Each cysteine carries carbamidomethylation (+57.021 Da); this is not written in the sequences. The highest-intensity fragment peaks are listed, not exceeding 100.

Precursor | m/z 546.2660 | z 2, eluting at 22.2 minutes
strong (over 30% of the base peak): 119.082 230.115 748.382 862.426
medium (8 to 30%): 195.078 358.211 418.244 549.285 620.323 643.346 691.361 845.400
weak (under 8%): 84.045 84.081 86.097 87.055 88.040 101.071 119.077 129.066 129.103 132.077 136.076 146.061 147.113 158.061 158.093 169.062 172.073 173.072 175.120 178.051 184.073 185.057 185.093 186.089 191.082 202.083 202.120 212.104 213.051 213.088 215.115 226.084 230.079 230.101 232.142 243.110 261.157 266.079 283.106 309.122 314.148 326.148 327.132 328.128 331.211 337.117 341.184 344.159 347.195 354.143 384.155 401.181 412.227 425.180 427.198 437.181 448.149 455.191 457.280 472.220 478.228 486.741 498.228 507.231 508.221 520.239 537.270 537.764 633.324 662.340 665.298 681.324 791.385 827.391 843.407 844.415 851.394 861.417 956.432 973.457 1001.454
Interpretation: TQNGAAMSVGR (confidence 0.99)
Elemental formula: C42H74N16O16S
Error: -1.4 ppm
Intensity explained: 64%
Bonds covered: 9 of 10
Neutral mass: 1090.517 Da
Order taken from the database: T1-Q2
Ions assigned: {"imm(Q-NH3)": 84.045, "imm(N)": 87.055, "imm(Q)": 101.071, "int GA": 129.066, "y1-NH3+": 158.093, "int NG": 172.073, "y1+": 175.120, "a2+": 202.120, "b2-H2O+": 212.104, "b2-NH3+": 213.088, "y2-NH3+": 215.115, "b2+": 230.115, "y2+": 232.142, "int QN": 243.110, "int NGAA": 314.148, "b3-H2O+": 326.148, "b3-NH3+": 327.132, "y3+": 331.211, "b3+": 344.159, "b4-NH3+": 384.155, "b4+": 401.181, "y4+": 418.244, "b5-NH3+": 455.191, "b5+": 472.220, "y10-H2O++": 486.741, "precursor-H2O++": 537.270, "y5+": 549.285, "y6+": 620.323, "y7+": 691.361, "y8+": 748.382, "y9-H2O+": 844.415, "y9-NH3+": 845.400, "y9+": 862.426, "y10-NH3+": 973.457}

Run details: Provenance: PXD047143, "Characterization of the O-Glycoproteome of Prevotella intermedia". The sample is from Prevotella intermedia ATCC 25611 = DSM 20706. The peptides come from proteins digested with trypsin. Mass spectrometer: Orbitrap Fusion Lumos.